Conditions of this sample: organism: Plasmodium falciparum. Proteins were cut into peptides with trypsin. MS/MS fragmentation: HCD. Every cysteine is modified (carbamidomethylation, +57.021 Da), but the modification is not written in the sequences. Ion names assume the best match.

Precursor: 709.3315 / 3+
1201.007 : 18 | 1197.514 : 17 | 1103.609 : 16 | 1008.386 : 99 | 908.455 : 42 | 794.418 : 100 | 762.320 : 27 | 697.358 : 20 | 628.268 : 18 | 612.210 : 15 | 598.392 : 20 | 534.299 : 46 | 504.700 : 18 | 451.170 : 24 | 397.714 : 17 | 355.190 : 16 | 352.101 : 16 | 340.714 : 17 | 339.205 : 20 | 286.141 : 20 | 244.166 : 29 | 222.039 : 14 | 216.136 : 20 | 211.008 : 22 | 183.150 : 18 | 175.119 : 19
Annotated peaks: 175.119 y1 | 216.136 a2 | 397.714 y7^2+ | 504.700 b9^2+ | 534.299 y5 | 697.358 y6 | 762.320 b7 | 794.418 y7 | 908.455 y8 | 1008.386 b9
Peptide matches:
1) KDTSTNDMDPLNPYGSSKR [high]
Molecular formula: C87H140N26O34S
Theoretical neutral mass: 2124.9746 Da
Mass error: -0.9 ppm
Cleavages seen: 7 of 18
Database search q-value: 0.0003
Precursor neutral mass: 2124.973 Da
Order not shown by the fragments: K1-D7, M8-D9, P10-L11, G15-K18